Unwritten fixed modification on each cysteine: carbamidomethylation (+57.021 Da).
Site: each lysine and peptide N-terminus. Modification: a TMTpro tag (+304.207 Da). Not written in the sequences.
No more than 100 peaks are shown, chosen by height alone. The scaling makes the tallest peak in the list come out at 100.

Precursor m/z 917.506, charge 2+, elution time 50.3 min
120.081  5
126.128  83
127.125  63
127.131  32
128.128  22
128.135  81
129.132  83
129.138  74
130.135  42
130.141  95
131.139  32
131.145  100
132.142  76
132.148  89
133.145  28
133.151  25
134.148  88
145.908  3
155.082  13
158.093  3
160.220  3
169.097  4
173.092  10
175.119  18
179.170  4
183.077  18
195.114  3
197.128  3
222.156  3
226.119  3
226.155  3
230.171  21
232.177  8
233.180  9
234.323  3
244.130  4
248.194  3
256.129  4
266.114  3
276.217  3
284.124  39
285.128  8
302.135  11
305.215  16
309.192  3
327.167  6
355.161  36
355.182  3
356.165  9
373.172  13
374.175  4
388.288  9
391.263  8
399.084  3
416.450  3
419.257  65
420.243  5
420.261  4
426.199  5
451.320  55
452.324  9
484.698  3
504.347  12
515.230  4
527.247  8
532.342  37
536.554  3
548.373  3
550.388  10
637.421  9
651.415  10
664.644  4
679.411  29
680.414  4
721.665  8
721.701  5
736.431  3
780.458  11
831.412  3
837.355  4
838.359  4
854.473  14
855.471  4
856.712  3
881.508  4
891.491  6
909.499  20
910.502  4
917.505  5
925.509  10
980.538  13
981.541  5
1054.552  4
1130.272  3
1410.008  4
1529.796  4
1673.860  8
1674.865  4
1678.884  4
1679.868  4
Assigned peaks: imm(F) at 120.081; reporter at 126.128; reporter at 127.125; reporter at 127.131; reporter at 128.128; reporter at 128.135; reporter at 129.132; reporter at 129.138; reporter at 130.135; reporter at 130.141; reporter at 131.139; reporter at 131.145; reporter at 132.142; reporter at 132.148; reporter at 133.145; reporter at 133.151; reporter at 134.148; internal-TEA-H2O at 284.124; internal-TEA-H2O isotope at 285.128; internal-TEA at 302.135; tag ion at 305.215; a1 at 391.263; b1 at 419.257; b1 isotope at 420.261; y1 at 451.320; y1 isotope at 452.324; a2 at 504.347; b2 at 532.342; y2 at 550.388; y3 at 637.421; a3 at 651.415; b3 at 679.411; b3 isotope at 680.414; b4 at 780.458; y5 at 854.473; y5 isotope at 855.471; a5 at 881.508; b5-H2O at 891.491; b5 at 909.499; b5 isotope at 910.502; precursor++ at 917.505; y6 at 925.509; b6 at 980.538; b6 isotope at 981.541; y7 at 1054.552
ID: NLFTEAGCSVK [99%]
PTMs: only the fixed ones
Protein's organism: Rattus norvegicus
Measured neutral mass: 1832.997 Da

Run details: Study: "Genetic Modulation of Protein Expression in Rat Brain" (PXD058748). The sample analysed here came from Rattus norvegicus. Conditions of this sample: material: whole brain. The peptides result from digestion with trypsin. Peptides were fragmented with HCD and the spectra were recorded on Orbitrap Fusion.